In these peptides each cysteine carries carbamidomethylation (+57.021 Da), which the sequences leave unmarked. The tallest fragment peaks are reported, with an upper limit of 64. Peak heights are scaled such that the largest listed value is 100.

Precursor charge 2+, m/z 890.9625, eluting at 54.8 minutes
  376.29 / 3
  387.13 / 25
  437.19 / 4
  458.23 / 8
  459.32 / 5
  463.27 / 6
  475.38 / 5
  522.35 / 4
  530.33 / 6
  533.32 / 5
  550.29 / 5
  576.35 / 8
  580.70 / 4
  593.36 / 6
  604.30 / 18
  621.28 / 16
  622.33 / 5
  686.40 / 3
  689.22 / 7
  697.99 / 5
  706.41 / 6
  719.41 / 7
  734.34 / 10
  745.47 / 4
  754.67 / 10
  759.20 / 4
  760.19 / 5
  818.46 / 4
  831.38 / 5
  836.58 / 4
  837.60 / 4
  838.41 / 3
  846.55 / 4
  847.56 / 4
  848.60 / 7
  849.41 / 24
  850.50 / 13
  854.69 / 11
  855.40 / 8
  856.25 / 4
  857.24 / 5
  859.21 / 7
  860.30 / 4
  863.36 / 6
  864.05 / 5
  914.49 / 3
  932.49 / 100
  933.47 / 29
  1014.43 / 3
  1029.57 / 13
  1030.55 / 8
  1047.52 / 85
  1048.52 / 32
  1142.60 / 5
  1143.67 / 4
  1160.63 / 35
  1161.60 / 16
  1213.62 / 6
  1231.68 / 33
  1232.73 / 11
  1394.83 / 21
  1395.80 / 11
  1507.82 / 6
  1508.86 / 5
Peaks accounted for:
- y3, 376.29
- y4, 475.38
- y5, 604.30
- y6, 719.41
- y7, 818.46
- y9, 932.49
- y10, 1047.52
- y11, 1160.63
- y12, 1231.68
- y13, 1394.83
- y13(2+), 697.99
- y14, 1507.82
- y14(2+), 754.67
- b3, 387.13
- b4, 550.29
- b5, 621.28
- b6, 734.34
- b7, 849.41
- y9-H2O, 914.49
- y10-H2O, 1029.57
- y11-H2O, 1142.60
- y12-H2O, 1213.62
- b7-H2O, 831.38
- a4, 522.35
- a5, 593.36
- a6, 706.41
- b5 iso1, 622.33
- b7 iso1, 850.50
- y9 iso1, 933.47
- y10-H2O iso1, 1030.55
- y10 iso1, 1048.52
- y11 iso1, 1161.60
- y12 iso1, 1232.73
- y13 iso1, 1395.80
- y14 iso1, 1508.86
Best candidate: CLLYALN(+0.98)GGVDEVTKK
Estimated probability: 0.99
Modified residues: deamidation on N7 | Elemental formula: C78H129N19O26S | Calculated mass: 1779.9077 Da | Mass error: +1.5 ppm | Matched intensity: 80% | Cleavages seen: 11 of 15 | Observed mass: 1779.910 Da | Stretches of unproven order: C1-L2, T14-K16

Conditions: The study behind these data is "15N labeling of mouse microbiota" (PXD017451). Conditions of this sample: organism: Mus musculus gut microbiota; material: stool; treatment: 15N-labelled diet; mixture: labelled sample plus unlabelled day 0 reference. Proteins were subjected to digestion with trypsin. Acquisition details: instrument LTQ Orbitrap Elite, fragmentation CID. Fragment tolerance: 0.5 m/z.